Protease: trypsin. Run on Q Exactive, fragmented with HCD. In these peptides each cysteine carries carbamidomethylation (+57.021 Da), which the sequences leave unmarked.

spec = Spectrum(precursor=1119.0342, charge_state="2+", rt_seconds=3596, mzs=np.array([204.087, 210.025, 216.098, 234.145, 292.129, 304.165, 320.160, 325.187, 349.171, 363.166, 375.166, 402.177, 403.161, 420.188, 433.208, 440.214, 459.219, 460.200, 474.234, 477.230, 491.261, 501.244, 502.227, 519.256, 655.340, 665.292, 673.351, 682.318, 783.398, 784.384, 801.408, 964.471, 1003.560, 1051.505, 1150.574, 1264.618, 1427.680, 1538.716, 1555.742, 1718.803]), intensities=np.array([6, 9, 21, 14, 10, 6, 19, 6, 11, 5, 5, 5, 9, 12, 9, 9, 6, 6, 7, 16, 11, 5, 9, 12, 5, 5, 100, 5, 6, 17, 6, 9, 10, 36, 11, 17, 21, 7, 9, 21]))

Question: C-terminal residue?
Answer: Lysine (K)

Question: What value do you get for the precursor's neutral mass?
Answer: A neutral mass of 2236.054 Da follows from (m/z − 1.00728) × 2.

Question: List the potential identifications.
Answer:
- TNFGVYQYNVSYQPVQDSK - almost certain, 99%

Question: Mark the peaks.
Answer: b2 at 216.10 | y2 at 234.15 | internal YQ at 292.13 | internal FGV at 304.17 | internal GVY at 320.16 | internal QPV at 325.19 | y3 at 349.17 | b3 at 363.17 | b4-H2O at 402.18 | b4-NH3 at 403.16 | b4 at 420.19 | internal PVQD at 440.21 | y4-H2O at 459.22 | y4-NH3 at 460.20 | y4 at 477.23 | a5 at 491.26 | b5-H2O at 501.24 | b5-NH3 at 502.23 | b5 at 519.26 | y6-H2O at 655.34 | b6-NH3 at 665.29 | y6 at 673.35 | b6 at 682.32 | y7-H2O at 783.40 | y7-NH3 at 784.38 | y7 at 801.41 | y8 at 964.47 | y9 at 1051.51 | y10 at 1150.57 | y11 at 1264.62 | y12 at 1427.68 | y13-NH3 at 1538.72 | y13 at 1555.74 | y14 at 1718.80

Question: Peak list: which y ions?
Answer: y2, y3, y4, y6, y7, y8, y9, y10, y11, y12, y13 and y14.

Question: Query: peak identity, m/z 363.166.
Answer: The identity of the m/z 363.166 peak is b3: the first 3 residues (TNF), charge 1+.

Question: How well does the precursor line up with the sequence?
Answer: The calculated value is m/z 1119.0291, and the resulting error is +4.6 ppm.